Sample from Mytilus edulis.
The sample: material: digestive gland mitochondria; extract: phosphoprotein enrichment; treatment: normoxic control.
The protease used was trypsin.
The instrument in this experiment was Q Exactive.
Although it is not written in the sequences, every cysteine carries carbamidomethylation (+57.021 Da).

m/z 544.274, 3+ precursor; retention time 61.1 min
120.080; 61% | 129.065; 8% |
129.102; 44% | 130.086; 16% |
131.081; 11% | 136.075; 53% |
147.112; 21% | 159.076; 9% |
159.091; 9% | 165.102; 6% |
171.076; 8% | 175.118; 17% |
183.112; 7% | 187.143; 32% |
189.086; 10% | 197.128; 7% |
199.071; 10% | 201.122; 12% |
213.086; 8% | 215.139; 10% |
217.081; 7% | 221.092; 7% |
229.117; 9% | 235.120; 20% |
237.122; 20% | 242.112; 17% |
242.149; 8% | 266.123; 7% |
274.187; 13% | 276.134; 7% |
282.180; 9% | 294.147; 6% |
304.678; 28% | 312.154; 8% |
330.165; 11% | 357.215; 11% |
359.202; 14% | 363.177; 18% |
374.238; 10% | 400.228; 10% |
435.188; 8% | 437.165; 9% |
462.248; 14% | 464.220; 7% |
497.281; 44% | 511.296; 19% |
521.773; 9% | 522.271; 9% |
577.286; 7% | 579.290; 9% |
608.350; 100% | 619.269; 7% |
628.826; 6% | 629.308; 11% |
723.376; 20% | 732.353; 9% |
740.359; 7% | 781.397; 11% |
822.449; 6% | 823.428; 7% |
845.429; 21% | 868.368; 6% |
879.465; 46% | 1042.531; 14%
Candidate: ASTLDTYGVDPHQVK
Certainty: very high
Other candidates: none close
Modifications: none; Elemental formula: C71H111N19O25; Calculated monoisotopic mass: 1629.7999 Da; Intensity explained: 49%; Bond coverage: 9 of 14; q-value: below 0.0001; Protein match: FERM domain-containing protein 5,FERM domain-containing protein 3 (MEDL_68845, A0A8S3VIJ2); Residues: 458-472; Residues the ladder does not order: A1-S2, T3-T6, Q13-V14
Ions assigned:
608.350	y5
136.075	imm Y
879.465	y8
129.102	y1-18
304.678	y5^2
147.112	y1
723.376	y6
511.296	y4
363.177	internal PHQ
242.112	b3-18
130.086	y1-17
1042.531	y9
131.081	a2
330.165	internal TLD
357.215	y3-17
374.238	y3
437.165	internal DTYG
159.076	b2
522.271	y9^2 13C
521.773	y9^2
312.154	internal VDP
435.188	internal YGVD
822.449	y7